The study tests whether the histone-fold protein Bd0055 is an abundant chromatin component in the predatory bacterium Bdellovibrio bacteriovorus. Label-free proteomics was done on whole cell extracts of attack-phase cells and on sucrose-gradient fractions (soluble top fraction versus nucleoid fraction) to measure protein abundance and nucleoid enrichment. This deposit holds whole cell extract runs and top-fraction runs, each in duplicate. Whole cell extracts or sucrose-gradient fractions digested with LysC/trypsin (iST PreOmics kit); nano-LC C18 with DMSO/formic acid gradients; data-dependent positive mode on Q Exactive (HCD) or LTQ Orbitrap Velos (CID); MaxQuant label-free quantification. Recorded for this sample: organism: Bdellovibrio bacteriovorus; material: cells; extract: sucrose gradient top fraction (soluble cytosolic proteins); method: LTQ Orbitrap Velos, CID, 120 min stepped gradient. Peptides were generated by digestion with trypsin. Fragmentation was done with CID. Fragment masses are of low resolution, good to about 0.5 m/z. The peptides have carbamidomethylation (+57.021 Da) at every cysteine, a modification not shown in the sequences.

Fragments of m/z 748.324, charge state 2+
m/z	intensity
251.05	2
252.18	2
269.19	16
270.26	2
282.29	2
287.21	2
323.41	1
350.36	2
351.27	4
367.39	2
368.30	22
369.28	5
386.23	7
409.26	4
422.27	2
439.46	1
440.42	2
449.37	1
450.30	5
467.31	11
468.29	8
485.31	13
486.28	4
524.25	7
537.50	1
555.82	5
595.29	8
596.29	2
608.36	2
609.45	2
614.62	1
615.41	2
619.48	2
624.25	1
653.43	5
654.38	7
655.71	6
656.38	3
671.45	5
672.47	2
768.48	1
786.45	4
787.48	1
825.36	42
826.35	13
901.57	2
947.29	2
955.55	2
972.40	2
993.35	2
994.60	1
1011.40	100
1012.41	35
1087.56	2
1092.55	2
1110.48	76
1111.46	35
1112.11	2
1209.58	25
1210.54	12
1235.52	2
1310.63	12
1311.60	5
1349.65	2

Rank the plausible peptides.
NATVVWDDADM[Oxidation]DK [0.99]

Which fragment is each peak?
269.19 b3-H2O; 287.21 b3; 368.30 b4-H2O; 386.23 b4; 409.26 y3; 467.31 b5-H2O; 485.31 b5; 486.28 b5+i; 524.25 y4; 555.82 y9²⁺; 595.29 y5; 596.29 y5+i; 653.43 b6-H2O; 654.38 b6-NH3; 671.45 b6; 672.47 b6+i; 786.45 b7; 787.48 b7+i; 825.36 y7; 826.35 y7+i; 901.57 b8; 955.55 b9-NH3; 972.40 b9; 993.35 y8-H2O; 1011.40 y8; 1012.41 y8+i; 1087.56 b10; 1110.48 y9; 1111.46 y9+i; 1209.58 y10; 1210.54 y10+i; 1310.63 y11; 1311.60 y11+i